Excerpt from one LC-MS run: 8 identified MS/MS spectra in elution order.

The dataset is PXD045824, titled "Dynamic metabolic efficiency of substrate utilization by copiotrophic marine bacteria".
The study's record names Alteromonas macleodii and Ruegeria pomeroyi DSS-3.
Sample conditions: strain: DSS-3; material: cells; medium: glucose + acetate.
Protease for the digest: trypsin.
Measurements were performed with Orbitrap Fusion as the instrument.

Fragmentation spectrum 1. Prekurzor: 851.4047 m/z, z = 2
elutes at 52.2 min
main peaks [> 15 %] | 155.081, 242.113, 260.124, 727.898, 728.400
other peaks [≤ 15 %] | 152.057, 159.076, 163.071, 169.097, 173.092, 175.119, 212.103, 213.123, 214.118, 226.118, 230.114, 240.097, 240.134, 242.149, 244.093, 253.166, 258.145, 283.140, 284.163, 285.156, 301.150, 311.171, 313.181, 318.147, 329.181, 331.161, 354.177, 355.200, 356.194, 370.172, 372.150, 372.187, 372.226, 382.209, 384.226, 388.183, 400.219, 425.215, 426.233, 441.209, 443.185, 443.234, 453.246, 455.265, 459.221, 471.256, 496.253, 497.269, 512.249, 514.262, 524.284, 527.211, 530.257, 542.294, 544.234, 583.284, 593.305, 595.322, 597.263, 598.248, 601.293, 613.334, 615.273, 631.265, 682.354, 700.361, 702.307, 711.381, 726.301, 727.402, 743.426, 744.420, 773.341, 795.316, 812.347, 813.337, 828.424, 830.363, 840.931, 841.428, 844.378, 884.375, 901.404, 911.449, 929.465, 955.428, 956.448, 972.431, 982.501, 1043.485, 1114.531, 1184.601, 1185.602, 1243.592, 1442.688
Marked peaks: 163.071 y2 +GS, 260.124 y3 +P, 331.161 y4 +A, 459.221 y5 +Q, 702.307 y7 +NE, 773.341 y8 +A, 159.076 b2 +SA, 258.145 b3 +V, 329.181 b4 +A, 400.219 b5 +A, 471.256 b6 +A, 542.294 b7 +A, 613.334 b8 +A, 700.361 b9 +S, 828.424 b10 +Q, 929.465 b11 +T, 1243.592 b14 +ANE, 1442.688 b16 +QA, 242.113 y3-H2O, 441.209 y5-H2O, 240.134 b3-H2O, 311.171 b4-H2O, 382.209 b5-H2O, 453.246 b6-H2O, 524.284 b7-H2O, 595.322 b8-H2O, 682.354 b9-H2O, 982.501 b12-H2O, 372.226 a5, 155.081 internal PG, 169.097 internal AP, 173.092 internal TA, 212.103 internal QT-H2O, 214.118 internal AAA, 226.118 internal APG, 230.114 internal QT, 242.149 internal AVA, 244.093 internal NE, 283.140 internal QTA-H2O, 285.156 internal AAAA, 301.150 internal QTA, 354.177 internal QAPG, 372.150 internal NEQ, 388.183 internal ASQT, 443.185 internal ANEQ
Rank 1: SAVAAAAASQTANEQAPGS
Confidence: 0.99
Formula: C68H112N22O29 | From protein: Mechanosensitive ion channel family protein (SPO1871, Q5LS97)

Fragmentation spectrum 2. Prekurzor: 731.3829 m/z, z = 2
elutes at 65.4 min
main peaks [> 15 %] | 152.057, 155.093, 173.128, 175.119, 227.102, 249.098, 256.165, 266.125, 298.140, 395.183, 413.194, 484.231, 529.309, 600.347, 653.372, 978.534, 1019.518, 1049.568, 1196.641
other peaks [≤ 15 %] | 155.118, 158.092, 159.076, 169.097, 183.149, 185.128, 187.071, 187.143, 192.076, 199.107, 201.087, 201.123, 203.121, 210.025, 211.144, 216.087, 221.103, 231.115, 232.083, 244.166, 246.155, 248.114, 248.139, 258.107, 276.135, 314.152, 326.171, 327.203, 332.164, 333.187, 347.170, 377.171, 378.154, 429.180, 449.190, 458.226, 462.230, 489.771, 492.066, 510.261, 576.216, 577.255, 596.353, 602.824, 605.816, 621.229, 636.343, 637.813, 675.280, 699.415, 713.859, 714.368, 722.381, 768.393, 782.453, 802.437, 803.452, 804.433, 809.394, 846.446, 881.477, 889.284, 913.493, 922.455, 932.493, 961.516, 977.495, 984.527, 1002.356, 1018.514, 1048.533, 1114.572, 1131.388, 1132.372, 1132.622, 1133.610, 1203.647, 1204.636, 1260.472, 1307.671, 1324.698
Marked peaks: 175.119 y1 +R, 246.155 y2 +A, 596.353 y6, 653.372 y7 +G, 768.393 y8 +D, 881.477 y9 +L, 978.534 y10 +P, 489.771 y10^2+, 1049.568 y11 +A, 1196.641 y12 +F, 1324.698 y13 +Q, 266.125 b2 +HQ, 413.194 b3 +F, 484.231 b4 +A, 809.394 b7 +PLD, 158.092 y1-NH3, 636.343 y7-NH3, 961.516 y10-NH3, 1307.671 y13-NH3, 248.114 b2-H2O, 249.098 b2-NH3, 395.183 b3-H2O, 722.381 p-H2O^2+, 169.097 internal AP, 183.149 internal PL-CO, 211.144 internal PL, 248.139 internal QF-CO, 276.135 internal QF, 326.171 internal PLD, 347.170 internal QFA
Rank 1: HQFAPLDGPGPVAR
Confidence: 0.99
Formula: C66H100N20O18 | From protein: 3-deoxy-D-manno-octulosonic acid transferase (kdtA, Q5LPP8)

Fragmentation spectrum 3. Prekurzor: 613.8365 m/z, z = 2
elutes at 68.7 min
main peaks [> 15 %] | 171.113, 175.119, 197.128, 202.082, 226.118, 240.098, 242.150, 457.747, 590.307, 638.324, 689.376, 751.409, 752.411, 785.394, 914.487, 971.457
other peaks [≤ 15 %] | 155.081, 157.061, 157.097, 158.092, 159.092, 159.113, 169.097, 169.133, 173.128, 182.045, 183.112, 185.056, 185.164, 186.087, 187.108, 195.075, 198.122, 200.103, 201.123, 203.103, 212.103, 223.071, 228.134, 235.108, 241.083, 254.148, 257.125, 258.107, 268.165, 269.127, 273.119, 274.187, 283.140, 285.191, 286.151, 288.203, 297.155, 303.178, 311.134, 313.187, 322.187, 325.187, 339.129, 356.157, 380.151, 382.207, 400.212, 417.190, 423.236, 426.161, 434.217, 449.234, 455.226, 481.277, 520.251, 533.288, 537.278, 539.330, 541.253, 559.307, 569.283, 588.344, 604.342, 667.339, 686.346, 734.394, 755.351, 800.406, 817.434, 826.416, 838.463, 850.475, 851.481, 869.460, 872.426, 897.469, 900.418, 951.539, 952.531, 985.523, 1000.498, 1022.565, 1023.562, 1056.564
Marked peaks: 175.119 y1 +R, 303.178 y2 +Q, 434.217 y3 +M, 533.288 y4 +V, 590.307 y5 +G, 689.376 y6 +V, 817.434 y7 +Q, 914.487 y8 +P, 457.747 y8^2+, 985.523 y9 +A, 1056.564 y10 +A, 171.113 b2 +GL, 242.150 b3 +A, 313.187 b4 +A, 158.092 y1-NH3, 286.151 y2-NH3, 417.190 y3-NH3, 800.406 y7-NH3, 897.469 y8-NH3, 449.234 y8-NH3^2+, 285.191 a4, 157.097 internal VG, 169.097 internal AP, 198.122 internal PQ-CO, 226.118 internal PQ, 228.134 internal QV, 297.155 internal APQ, 325.187 internal PQV, 382.207 internal PQVG, 481.277 internal PQVGV
Rank 1: GLAAPQVGVMQR
Confidence: 0.99
Formula: C52H91N17O15S | From protein: Peptide deformylase (def-2, Q5LNI6)
Further peaks fit a co-eluting peptide: EQADFTNTFR (2+), giving 258.107 b2, 322.187 y2, 423.236 y3, 537.278 y4, 638.324 y5, 785.394 y6, 900.418 y7, 971.457 y8

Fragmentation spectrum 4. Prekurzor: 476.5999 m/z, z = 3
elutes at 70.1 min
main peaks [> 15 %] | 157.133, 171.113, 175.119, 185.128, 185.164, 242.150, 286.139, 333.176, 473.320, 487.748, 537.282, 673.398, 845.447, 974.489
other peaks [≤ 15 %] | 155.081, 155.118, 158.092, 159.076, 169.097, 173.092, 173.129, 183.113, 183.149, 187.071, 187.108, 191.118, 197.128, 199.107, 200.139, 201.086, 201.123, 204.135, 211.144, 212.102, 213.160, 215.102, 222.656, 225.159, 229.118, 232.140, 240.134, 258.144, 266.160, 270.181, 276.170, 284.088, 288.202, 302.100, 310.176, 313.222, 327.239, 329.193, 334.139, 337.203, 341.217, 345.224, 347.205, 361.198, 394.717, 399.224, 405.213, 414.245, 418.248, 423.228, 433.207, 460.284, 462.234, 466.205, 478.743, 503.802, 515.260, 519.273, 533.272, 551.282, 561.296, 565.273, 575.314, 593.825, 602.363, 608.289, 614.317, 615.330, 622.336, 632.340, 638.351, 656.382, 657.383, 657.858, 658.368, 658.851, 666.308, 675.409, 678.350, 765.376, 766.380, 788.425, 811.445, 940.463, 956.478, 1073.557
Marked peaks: 175.119 y1 +R, 232.140 y2 +G, 345.224 y3 +L, 473.320 y4 +K, 602.363 y5 +E, 673.398 y6 +A, 337.203 y6^2+, 788.425 y7 +D, 394.717 y7^2+, 845.447 y8 +G, 423.228 y8^2+, 974.489 y9 +E, 487.748 y9^2+, 1073.557 y10 +V, 537.282 y10^2+, 593.825 y11^2+ +L, 622.336 y12^2+ +G, 657.858 y13^2+ +A, 185.128 b2 +LA, 242.150 b3 +G, 158.092 y1-NH3, 956.478 y9-H2O, 478.743 y9-H2O^2+, 157.133 a2, 159.076 internal EG-CO, 171.113 internal GL, 173.092 internal AE-CO, 185.164 internal LV-CO, 187.071 internal EG, 201.086 internal AE, 201.123 internal VE-CO, 213.160 internal LV, 229.118 internal VE, 240.134 internal EK-H2O, 258.144 internal EK, 270.181 internal GLV, 284.088 internal EGD-H2O, 286.139 internal VEG, 302.100 internal EGD, 341.217 internal AGLV
Rank 1: LAGLVEGDAEKLGR
Confidence: 0.99
Formula: C61H106N18O21 | From protein: Glutathione hydrolase proenzyme (ggt, Q5LVR7)
Further peaks fit a co-eluting peptide: AIVDAFKAD (2+), giving 333.176 y3, 399.224 b4, 551.282 y5, 666.308 y6, 765.376 y7

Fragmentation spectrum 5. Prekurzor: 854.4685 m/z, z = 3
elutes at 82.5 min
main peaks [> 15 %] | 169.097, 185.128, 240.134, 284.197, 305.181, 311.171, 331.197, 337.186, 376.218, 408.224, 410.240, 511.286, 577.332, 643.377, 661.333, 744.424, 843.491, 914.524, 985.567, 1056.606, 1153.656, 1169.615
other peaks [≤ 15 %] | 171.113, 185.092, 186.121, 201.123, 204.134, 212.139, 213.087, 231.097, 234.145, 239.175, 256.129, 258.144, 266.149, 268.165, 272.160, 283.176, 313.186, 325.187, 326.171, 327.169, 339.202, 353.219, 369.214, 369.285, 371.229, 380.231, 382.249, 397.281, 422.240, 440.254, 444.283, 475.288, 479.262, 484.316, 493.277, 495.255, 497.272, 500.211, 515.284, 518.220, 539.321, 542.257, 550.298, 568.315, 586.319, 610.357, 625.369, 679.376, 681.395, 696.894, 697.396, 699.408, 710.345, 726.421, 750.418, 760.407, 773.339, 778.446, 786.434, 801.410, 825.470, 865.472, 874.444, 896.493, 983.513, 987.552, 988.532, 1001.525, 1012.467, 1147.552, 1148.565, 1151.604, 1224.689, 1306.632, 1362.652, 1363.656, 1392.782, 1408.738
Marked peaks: 204.134 y2 +GK, 305.181 y3 +T, 376.218 y4 +A, 475.288 y5 +V, 643.377 y7 +PA, 744.424 y8 +T, 843.491 y9 +V, 914.524 y10 +A, 985.567 y11 +A, 1056.606 y12 +A, 1153.656 y13 +P, 577.332 y13^2+, 1224.689 y14 +A, 1392.782 y16 +PA, 696.894 y16^2+, 185.128 b2 +LA, 284.197 b3 +V, 397.281 b4 +I, 484.316 b5 +S, 699.408 b8 +GSA, 786.434 b9 +S, 1001.525 b12 +GAS, 1169.615 b14 +PA, 1408.738 b17 +PAA, 186.121 y2-H2O, 625.369 y7-H2O, 313.186 y7-H2O^2+, 610.357 b7-H2O, 681.395 b8-H2O, 983.513 b12-H2O, 1151.604 b14-H2O, 369.285 a4, 169.097 internal PA, 171.113 internal AV, 185.092 internal SP, 201.123 internal IS, 240.134 internal APA, 256.129 internal ASP, 258.144 internal ISG, 266.149 internal PAP, 268.165 internal PAV, 272.160 internal AVT, 311.171 internal APAA, 337.186 internal PAPA, 339.202 internal PAVA, 369.214 internal AVTP, 371.229 internal AVIS, 408.224 internal PAPAA, 410.240 internal PAAAV, 479.262 internal PAAPAA, 497.272 internal PAVATG, 511.286 internal PAAAVT, 697.396 y16^2+ M+1
Rank 1: LAVISGSASGASPAPAAPAAAVTPAVATGK
Confidence: 0.99
Formula: C112H189N31O37 | From protein: Dihydrolipoyllysine-residue succinyltransferase component of 2-oxoglutarate dehydrogenase complex (sucB, Q5LXC8)
Further peaks fit a co-eluting peptide: ETLGGTC(cam)LNVGC(cam)IPSK (2+), giving 231.097 b2, 234.145 y2, 331.197 y3, 444.283 y4, 661.333 y6, 874.444 y8, 1147.552 y10, 1362.652 y13

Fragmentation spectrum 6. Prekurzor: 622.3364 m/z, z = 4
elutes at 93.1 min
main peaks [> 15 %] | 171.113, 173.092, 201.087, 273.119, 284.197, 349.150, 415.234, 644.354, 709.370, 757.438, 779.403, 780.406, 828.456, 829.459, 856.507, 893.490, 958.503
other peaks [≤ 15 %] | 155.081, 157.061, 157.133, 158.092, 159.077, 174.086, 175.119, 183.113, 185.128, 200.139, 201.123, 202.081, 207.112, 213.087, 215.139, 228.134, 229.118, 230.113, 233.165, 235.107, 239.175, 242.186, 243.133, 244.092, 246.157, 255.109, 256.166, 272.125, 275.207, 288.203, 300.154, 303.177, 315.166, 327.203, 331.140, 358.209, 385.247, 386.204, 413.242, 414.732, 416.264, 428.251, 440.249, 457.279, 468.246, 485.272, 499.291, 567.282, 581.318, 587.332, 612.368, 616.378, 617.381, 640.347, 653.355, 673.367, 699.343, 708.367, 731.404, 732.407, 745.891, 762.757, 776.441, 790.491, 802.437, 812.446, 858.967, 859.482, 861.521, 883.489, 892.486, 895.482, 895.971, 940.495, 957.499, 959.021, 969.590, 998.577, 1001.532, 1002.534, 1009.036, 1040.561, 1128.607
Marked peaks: 275.207 y2 +KK, 215.139 y6^3+, 790.491 y7 +F, 861.521 y8 +A, 998.577 y9 +H, 581.318 y10^2+ +Y, 653.355 y12^2+ +GS, 745.891 y14^2+ +AN, 802.437 y15^2+ +L, 762.757 y22^3+, 201.087 b2 +AE, 272.125 b3 +A, 812.446 b8, 883.489 b9 +A, 644.354 y12-H2O^2+, 173.092 a2
Rank 1: AEALALKDALANGSYHAFTGPLKK
Confidence: 0.90
Formula: C113H180N30O33 | From protein: Bmp family protein (SPO0648, Q5LVQ2)
Further peaks fit a co-eluting peptide: LGLEPDSLIGAR (2+), giving 171.113 b2, 175.119 y1, 246.157 y2, 284.197 b3, 303.177 y3, 413.242 b4, 416.264 y4, 616.378 y6, 731.404 y7, 828.456 y8, 957.499 y9

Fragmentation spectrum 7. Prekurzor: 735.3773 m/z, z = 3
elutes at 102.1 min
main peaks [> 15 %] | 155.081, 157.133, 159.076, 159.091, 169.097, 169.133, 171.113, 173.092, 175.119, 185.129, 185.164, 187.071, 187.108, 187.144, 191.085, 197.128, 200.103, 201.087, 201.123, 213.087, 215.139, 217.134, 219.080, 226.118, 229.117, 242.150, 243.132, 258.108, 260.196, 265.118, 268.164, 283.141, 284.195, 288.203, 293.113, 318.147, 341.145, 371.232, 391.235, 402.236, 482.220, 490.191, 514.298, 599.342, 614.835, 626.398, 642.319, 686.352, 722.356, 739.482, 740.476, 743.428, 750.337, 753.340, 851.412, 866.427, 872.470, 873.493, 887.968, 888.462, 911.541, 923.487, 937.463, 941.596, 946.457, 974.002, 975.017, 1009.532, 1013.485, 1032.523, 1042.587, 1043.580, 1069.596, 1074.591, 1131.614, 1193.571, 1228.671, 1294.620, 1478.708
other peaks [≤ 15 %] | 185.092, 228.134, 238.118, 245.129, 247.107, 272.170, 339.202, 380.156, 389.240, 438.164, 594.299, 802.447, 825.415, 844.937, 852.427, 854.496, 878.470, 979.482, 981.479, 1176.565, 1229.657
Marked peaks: 260.196 y2 +LK, 389.240 y3 +E, 743.428 y7, 887.968 y16^2+, 923.487 y17^2+ +A, 1009.532 y19^2+ +AT, 187.071 b2 +DA, 258.108 b3 +A, 371.232 y3-H2O, 341.145 b4-H2O, 159.076 a2, 888.462 y16^2+ M+1
Rank 1: DAATASFDILRDGQPASVELK
Confidence: 0.90
Formula: C95H154N26O34 | From protein: Serine/threonine protein kinase (SPO1059, Q5LUJ5)
Further peaks fit a co-eluting peptide: LGAPGYGDLPLQLR (2+), giving 171.113 b2, 175.119 y1, 242.150 b3, 288.203 y2, 339.202 b4, 626.398 y5, 739.482 y6, 1074.591 y9, 1131.614 y10, 1228.671 y11

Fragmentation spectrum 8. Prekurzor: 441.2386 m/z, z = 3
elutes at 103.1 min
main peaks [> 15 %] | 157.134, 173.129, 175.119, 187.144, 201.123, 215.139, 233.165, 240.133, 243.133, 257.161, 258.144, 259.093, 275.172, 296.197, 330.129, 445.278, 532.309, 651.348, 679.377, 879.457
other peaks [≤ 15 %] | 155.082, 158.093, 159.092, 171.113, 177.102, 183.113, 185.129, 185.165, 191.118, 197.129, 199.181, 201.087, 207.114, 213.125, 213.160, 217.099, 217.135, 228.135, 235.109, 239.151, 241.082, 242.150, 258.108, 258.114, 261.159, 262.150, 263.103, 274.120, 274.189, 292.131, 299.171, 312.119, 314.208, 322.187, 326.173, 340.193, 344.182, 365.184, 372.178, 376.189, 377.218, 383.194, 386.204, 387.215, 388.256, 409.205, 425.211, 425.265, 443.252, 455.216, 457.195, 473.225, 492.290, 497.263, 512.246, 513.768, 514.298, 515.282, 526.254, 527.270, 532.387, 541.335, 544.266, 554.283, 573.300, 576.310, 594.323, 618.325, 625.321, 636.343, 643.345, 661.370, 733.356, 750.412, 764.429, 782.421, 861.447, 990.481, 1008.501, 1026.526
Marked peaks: 275.172 y2 +QK, 388.256 y3 +L, 445.278 y4 +G, 532.309 y5 +S, 679.377 y6 +F, 340.193 y6^2+, 750.412 y7 +A, 879.457 y8 +E, 1008.501 y9 +E, 201.123 b2 +VT, 314.208 b3 +L, 443.252 b4 +E, 257.161 y2-H2O, 258.144 y2-NH3, 514.298 y5-H2O, 515.282 y5-NH3, 661.370 y6-H2O, 861.447 y8-H2O, 990.481 y9-H2O, 183.113 b2-H2O, 296.197 b3-H2O, 554.283 b5-H2O, 625.321 b6-H2O, 173.129 a2, 274.120 internal FSG-H2O, 292.131 internal FSG, 299.171 internal GLQ, 312.119 internal EEA-H2O, 326.173 internal TLE-H2O, 330.129 internal EEA, 344.182 internal TLE, 372.178 internal LEE, 386.204 internal SGLQ, 473.225 internal TLEE
Rank 1: VTLEEAFSGLQK
Confidence: 0.99
Formula: C59H96N14O20 | From protein: Chaperone protein DnaJ (dnaJ, Q5LWJ5)